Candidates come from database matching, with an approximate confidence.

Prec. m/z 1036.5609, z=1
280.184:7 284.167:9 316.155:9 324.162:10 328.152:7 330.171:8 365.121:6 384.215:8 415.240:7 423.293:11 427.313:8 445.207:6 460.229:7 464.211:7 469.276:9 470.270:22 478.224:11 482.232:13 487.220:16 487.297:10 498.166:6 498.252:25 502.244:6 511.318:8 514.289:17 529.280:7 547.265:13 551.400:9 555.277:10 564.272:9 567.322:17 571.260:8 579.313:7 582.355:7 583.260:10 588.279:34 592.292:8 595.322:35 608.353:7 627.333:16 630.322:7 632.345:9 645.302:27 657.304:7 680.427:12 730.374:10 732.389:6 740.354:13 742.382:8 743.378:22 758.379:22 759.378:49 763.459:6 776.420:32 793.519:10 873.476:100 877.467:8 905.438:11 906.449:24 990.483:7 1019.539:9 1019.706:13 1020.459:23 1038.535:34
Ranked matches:
1) YPPETGLFL (confidence 90%)
PTMs: none
Molecular formula: C51H73N9O14
Calculated mass: 1035.5277 Da
Share of listed intensity explained: 36%
Bond coverage: 7 of 8
Protein: Tyrosine-protein kinase CSK (CSK, P41240)
Measured neutral mass: 1035.554 Da
Peak identities:
ion	m/z
int. PPE	324.162
int. PET	328.152
int. PPETG	482.232
b4	487.220
int. PETGL	498.252
b5	588.279
b6	645.302
a7	730.374
b7-H2O	740.354
b7	758.379
y7	776.420
y8	873.476
b8	905.438
p-NH3	1019.539

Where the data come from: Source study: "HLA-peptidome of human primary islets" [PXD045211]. The sample material stems from Homo sapiens. Conditions of this sample: material: pancreatic islets; clinical group: non-diabetic donor; treatment: none (untreated); extract: HLA class I-bound peptides (W6/32 immunoprecipitation). The samples were not digested with a protease. The spectra were recorded on timsTOF SCP.